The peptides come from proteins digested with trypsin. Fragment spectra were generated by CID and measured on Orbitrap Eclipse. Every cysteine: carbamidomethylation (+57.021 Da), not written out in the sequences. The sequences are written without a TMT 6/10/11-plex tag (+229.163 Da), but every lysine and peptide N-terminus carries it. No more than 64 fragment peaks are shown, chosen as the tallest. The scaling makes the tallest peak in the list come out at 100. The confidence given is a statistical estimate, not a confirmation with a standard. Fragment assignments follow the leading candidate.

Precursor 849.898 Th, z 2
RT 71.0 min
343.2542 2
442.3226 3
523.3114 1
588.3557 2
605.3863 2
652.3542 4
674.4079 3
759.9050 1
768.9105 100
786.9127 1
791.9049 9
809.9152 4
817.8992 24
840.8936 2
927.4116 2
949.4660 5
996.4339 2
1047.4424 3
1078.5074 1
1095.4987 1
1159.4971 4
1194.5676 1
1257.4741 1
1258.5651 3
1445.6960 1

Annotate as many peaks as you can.
y2 +M[+15.9949]K 523.3114
y3 +E 652.3542
y5 +CD 927.4116
y7 +YS[+79.9663] 1257.4741
b1 +L 343.2542
b2 +V 442.3226
b3 +Y 605.3863
b6 +S[+79.9663]CD 1047.4424
y3-64 588.3557
y6-98 996.4339
y7-98 1159.4971
y8-98 1258.5651
b4-98 674.4079
b6-98 949.4660
b7-98 1078.5074
p-64^2+ 817.8992
p-18^2+ 840.8936

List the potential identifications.
LVYS[+79.9663]CDEM[+15.9949]K [99%]

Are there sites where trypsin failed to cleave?
The peptide contains none.

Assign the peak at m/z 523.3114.
At m/z 523.3114: y2, corresponding to the last 2 residues (MK), charge 1+.

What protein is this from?
Uncharacterized protein (PF3D7_1014900, Q8IJP6), residues 884 to 892.